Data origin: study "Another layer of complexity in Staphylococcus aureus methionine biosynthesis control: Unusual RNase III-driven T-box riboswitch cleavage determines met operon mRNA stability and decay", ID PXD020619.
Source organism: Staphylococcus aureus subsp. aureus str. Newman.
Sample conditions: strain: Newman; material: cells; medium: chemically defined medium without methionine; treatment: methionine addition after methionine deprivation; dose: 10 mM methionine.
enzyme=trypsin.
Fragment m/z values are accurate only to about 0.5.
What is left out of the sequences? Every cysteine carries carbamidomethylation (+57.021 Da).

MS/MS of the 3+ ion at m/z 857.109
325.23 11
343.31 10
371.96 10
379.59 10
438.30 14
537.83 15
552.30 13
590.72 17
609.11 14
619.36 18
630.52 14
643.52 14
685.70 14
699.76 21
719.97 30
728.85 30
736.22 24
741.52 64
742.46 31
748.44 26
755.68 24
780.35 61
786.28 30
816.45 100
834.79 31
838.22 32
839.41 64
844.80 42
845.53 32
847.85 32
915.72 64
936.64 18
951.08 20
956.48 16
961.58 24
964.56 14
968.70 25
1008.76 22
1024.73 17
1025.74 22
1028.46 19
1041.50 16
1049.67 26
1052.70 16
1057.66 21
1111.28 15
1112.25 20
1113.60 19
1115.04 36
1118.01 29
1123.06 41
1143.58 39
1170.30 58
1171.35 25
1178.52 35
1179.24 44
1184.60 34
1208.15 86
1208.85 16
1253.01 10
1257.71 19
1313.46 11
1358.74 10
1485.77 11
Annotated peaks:
325.23 → y3
438.30 → y4
537.83 → y9²⁺
719.97 → b12²⁺
748.44 → b13²⁺
834.79 → y14²⁺
956.48 → y16²⁺
961.58 → y8
1049.67 → y18²⁺
1057.66 → b18-H2O²⁺ or y9-NH3
1113.60 → y10-H2O
1115.04 → y19²⁺
1123.06 → b19²⁺
1179.24 → y20²⁺
1208.15 → b21²⁺
Top hit: LVQMSVNELR(+10.01)EEGIDCTFIAVK(+8.01) - almost certain
Modifications: a heavy SILAC label on R10 and a heavy SILAC label on K22
Elemental formula: C98[13C]12H183N23[15N]6O36S2
Monoisotopic mass: 2568.3047 Da
Intensity explained: 25%
Backbone bonds with an ion: 11 of 21
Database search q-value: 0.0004
From protein: NH(3)-dependent NAD(+) synthetase (nadE, A6QIE0)
Position in protein: 60-81
Species: Staphylococcus aureus
Order not fixed by the main ion series: L1-V2, S5-V6, N7-E8, L9-E12, D15-F18, A20-V21